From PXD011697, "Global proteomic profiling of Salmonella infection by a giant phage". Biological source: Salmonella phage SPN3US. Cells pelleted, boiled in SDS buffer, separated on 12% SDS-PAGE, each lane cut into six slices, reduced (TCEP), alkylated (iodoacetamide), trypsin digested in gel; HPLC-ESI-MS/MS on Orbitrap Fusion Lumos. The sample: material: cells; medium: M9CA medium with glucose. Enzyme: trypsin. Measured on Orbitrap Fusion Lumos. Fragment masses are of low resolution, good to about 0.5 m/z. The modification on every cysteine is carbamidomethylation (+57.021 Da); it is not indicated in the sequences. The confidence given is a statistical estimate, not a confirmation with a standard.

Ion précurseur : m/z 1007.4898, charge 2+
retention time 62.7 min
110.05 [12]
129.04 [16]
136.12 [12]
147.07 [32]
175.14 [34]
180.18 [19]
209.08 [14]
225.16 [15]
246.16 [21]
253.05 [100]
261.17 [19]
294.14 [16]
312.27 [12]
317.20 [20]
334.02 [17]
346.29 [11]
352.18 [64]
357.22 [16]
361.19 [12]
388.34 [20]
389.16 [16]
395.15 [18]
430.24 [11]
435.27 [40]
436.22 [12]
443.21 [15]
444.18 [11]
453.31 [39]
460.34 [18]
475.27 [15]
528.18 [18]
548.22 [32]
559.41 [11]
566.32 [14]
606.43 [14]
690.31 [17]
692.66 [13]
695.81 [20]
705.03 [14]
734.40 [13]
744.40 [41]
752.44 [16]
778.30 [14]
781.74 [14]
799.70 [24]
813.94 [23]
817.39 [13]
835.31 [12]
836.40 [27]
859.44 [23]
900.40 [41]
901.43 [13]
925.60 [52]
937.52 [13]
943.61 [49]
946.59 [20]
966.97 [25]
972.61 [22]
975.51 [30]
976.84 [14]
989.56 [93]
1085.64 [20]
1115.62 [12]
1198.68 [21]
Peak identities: 147.07 is y(1) +K; 246.16 is y(2) +V; 317.20 is y(3) +A; 388.34 is y(4) +A; 606.43 is y(6) +FA; 1115.62 is y(11); 253.05 is b(2) +DH; 352.18 is b(3) +V; 453.31 is b(4) +T; 566.32 is b(5) +L; 752.44 is b(7) +GE; 129.04 is y(1)-H2O; 817.39 is y(8)-NH3; 435.27 is b(4)-H2O; 548.22 is b(5)-H2O; 734.40 is b(7)-H2O; 225.16 is a(2); 110.05 is immonium H; 436.22 is b(4)-H2O 13C
Ranking:
1. DHVTLGEM(+15.99)HSGLDFAAAVK - very high, 99%
Calculated monoisotopic mass: 2012.9626 Da; Precursor mass error: +1.2 ppm; Explained intensity: 34%; Backbone bonds with an ion: 11 of 18; Order taken from the database: D1-H2, G6-E7, H9-D13, F14-A15